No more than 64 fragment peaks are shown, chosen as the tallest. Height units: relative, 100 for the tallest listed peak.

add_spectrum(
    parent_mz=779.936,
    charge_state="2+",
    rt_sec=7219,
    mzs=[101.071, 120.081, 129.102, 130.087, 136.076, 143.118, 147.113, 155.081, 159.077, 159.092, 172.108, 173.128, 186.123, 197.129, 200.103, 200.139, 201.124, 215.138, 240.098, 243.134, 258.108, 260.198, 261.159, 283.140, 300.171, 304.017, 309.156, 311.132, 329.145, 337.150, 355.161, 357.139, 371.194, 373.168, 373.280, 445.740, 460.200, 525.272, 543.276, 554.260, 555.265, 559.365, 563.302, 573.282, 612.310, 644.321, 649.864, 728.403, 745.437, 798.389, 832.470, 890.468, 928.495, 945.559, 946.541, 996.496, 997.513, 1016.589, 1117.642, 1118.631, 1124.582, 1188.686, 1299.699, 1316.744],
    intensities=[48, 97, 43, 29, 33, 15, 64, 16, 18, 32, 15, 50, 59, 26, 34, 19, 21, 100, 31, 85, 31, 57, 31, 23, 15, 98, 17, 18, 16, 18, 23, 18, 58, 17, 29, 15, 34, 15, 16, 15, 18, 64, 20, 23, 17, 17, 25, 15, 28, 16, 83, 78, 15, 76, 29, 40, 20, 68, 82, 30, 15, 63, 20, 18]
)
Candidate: LEQATALSWWILK
Confidence: secure
Mods: none
Formula: C75H115N17O19
Bonds covered: 11 of 12
Organism: Helicobacter cinaedi
Precursor neutral mass: 1557.857 Da
Residues the ladder does not order: L1-E2
Ions assigned: Q immonium = 101.071 | y1-H2O = 129.102 | y1-NH3 = 130.087 | y1 = 147.113 | W immonium = 159.092 | int. QA-CO = 172.108 | int. LS-CO = 173.128 | int. QA = 200.103 | int. LS = 201.124 | a2 = 215.138 | int. EQ-H2O = 240.098 | b2 = 243.134 | int. EQ = 258.108 | y2 = 260.198 | int. WI = 300.171 | int. EQA = 329.145 | b3 = 371.194 | int. WW = 373.168 | y3 = 373.280 | int. SWW = 460.200 | b5-H2O = 525.272 | b5 = 543.276 | y4 = 559.365 | int. LSWW = 573.282 | y11-H2O++ = 649.864 | y5-NH3 = 728.403 | y5 = 745.437 | y6 = 832.470 | y7 = 945.559 | y8 = 1016.589 | y9 = 1117.642 | y10 = 1188.686 | y11-NH3 = 1299.699 | y11 = 1316.744

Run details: Sampled organism(s): Helicobacter cinaedi CCUG 18818 = ATCC BAA-847. Recorded for this sample: strain: ATCC BAA-847. For digestion, trypsin was used. Instrument of acquisition: Q Exactive HF.